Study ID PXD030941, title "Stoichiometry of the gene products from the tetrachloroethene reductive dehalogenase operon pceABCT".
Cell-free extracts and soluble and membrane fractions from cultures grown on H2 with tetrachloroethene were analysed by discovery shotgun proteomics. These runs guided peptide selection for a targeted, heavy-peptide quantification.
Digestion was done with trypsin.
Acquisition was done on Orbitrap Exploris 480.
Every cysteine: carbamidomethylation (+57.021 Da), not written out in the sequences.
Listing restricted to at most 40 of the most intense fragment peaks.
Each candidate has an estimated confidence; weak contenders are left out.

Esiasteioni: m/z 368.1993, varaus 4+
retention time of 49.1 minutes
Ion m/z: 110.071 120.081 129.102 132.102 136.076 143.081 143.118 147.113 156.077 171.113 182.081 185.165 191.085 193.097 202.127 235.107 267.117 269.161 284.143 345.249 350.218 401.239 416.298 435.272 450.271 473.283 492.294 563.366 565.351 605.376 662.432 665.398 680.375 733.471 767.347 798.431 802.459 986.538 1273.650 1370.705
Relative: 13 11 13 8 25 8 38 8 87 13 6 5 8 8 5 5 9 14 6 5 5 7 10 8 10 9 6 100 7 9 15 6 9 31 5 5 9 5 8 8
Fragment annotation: {"147.113": "y1", "565.351": "y4", "680.375": "y5", "1273.650": "y10", "1370.705": "y11", "129.102": "y1-H2O", "110.071": "immonium H", "136.076": "immonium Y"}
Peptide call: VPHVEVEDYVRK 0.90
Elemental formula: C66H104N18O20; Calculated monoisotopic mass: 1468.7674 Da; Bond coverage: 5 of 11; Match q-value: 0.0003; Residues whose order the peaks leave open: H3-E7, Y9-R11